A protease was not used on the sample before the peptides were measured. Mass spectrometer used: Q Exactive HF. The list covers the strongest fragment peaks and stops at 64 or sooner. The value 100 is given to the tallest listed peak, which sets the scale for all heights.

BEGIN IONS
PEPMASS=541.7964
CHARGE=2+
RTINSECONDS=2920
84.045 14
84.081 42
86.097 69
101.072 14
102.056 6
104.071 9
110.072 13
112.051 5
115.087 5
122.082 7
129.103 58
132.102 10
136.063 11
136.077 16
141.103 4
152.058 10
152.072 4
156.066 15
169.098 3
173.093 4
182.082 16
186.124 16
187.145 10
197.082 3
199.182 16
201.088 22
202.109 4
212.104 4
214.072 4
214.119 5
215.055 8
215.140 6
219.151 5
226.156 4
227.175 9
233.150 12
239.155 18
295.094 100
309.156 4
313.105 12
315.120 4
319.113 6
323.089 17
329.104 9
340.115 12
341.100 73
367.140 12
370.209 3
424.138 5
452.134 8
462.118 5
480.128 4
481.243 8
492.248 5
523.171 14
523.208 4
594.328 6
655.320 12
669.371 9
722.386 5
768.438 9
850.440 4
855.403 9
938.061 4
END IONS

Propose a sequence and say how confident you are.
{"TIHELQQTL": "90%", "LTELHQQTI": "10%"}

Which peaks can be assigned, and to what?
132.102 y1
233.150 y2
215.140 b2
481.243 b4
594.328 b5
722.386 b6
850.440 b7
187.145 a2
84.045 imm E-H2O
86.097 imm L/I
101.072 imm Q
102.056 imm E
110.072 imm H